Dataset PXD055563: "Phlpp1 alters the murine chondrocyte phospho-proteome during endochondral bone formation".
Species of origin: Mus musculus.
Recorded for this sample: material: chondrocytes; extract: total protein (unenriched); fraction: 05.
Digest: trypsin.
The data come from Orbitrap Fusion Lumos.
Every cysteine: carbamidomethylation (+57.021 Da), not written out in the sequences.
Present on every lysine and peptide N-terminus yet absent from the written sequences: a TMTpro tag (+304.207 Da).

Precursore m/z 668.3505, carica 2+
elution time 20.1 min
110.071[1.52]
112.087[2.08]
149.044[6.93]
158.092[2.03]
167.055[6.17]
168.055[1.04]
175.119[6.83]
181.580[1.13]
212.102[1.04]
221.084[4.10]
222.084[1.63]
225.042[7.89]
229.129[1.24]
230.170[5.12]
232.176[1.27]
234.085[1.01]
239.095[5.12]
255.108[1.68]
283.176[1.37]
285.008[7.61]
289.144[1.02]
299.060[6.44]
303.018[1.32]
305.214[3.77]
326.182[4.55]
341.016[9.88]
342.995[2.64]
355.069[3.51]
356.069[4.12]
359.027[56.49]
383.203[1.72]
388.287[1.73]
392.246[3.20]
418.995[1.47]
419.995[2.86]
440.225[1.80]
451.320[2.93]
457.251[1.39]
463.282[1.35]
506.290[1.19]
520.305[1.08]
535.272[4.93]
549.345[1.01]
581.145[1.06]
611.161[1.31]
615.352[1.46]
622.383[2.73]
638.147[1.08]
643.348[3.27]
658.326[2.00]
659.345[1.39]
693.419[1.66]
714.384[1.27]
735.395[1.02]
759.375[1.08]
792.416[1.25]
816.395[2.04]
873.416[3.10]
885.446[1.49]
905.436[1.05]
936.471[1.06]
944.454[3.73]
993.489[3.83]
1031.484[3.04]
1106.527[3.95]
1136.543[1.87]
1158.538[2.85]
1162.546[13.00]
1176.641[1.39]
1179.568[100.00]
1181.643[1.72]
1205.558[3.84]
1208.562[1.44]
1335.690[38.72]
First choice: SAGGTGGSGGPAR [90%]
Calculated monoisotopic mass: 1334.6863 Da
Precursor error: +0.1 ppm
Backbone bonds with an ion: 11 of 12
From protein: E3 ubiquitin-protein ligase TRIM47 (Trim47, Q8C0E3)
Position in protein: 41-53
Organism: Mus musculus
Assignments:
ion	m/z
immonium R-NH3	112.087
y1-NH3	158.092
y1	175.119
y2-NH3	229.129
intact tag	305.214
y3-NH3	326.182
y4-NH3	383.203
b1	392.246
y5-NH3	440.225
y5	457.251
b2	463.282
b3	520.305
y8	658.326
parent-H2O^2	659.345
b6	735.395
y9	759.375
b7	792.416
y10	816.395
y11	873.416
b9	936.471
y12	944.454
b10	993.489
parent	1335.690